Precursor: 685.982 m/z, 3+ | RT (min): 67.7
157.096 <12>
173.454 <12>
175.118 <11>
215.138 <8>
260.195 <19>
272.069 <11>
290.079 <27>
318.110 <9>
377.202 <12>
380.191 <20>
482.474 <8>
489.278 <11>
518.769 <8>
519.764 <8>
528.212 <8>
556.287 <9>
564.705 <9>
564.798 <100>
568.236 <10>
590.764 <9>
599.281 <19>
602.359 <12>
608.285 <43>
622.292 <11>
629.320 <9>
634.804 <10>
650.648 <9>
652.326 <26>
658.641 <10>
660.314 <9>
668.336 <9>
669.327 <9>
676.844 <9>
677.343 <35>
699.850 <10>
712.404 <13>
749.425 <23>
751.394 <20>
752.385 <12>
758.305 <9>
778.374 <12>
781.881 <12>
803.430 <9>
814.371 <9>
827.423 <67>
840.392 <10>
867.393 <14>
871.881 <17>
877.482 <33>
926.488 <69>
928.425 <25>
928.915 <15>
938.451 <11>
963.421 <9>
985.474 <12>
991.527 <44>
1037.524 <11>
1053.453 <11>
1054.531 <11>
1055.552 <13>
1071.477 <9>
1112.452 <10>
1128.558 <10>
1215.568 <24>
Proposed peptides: {"EAIDARNDADSM[+15.9949]VFQTEK": 0.90}
Modifications: oxidation on M12
Molecular formula: C84H134N24O34S
Intensity explained: 14%
Backbone bonds with an ion: 7 of 17
Observed mass: 2054.924 Da
Stretches of unproven order: E1-A2, A5-D10, S11-M12, F14-Q15, T16-K18
Assignments:
y3 377.20
y5 652.33
y6 751.39
y8 985.47
y14++ 814.37
y15++ 871.88
y16++ 928.43
b10 1071.48
b8-H2O 867.39
b10-H2O 1053.45
Probable second peptide in the scan: LEHNQFISINR [z=2] - y1 175.12, b3 380.19, y4 489.28, y5 602.36, b5 622.29, y6 749.43, y7 877.48, y8 991.53

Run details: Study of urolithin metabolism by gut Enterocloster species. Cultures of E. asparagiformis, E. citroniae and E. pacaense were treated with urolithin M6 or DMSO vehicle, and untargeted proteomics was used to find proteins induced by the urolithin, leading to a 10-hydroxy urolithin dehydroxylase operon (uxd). Sample details: material: cell lysate; treatment: vehicle (DMSO); time: 4 h. The proteins underwent trypsin digestion. MS/MS acquired on Orbitrap Fusion.